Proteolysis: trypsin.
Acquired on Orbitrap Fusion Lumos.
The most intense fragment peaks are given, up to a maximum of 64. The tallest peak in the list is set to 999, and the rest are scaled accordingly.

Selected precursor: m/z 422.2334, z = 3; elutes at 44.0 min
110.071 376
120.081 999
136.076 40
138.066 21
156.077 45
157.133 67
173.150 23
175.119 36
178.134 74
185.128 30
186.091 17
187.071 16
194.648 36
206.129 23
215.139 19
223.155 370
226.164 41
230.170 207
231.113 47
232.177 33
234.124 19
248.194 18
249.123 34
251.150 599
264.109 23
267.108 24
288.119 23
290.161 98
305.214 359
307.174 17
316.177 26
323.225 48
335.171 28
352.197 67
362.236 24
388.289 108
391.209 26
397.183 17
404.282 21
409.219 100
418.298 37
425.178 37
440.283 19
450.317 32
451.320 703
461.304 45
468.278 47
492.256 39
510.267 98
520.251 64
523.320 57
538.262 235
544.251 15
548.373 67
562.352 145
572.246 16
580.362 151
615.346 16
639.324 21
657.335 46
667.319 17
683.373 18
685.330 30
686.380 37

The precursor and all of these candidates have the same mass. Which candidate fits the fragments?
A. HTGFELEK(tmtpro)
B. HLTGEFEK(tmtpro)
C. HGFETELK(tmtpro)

B = HLTGEFEK(tmtpro).

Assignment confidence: very strong
Peaks accounted for: 451.320 (y1 +K(tmtpro)), 226.164 (y1++), 580.362 (y2 +E), 251.150 (b2 +HL), 352.197 (b3 +T), 409.219 (b4 +G), 538.262 (b5 +E), 685.330 (b6 +F), 562.352 (y2-H2O), 391.209 (b4-H2O), 520.251 (b5-H2O), 667.319 (b6-H2O), 223.155 (a2), 510.267 (a5), 657.335 (a6), 187.071 (int. GE), 215.139 (int. LT), 288.119 (int. TGE), 110.071 (H immonium), 120.081 (F immonium), 305.214 (cleaved tag)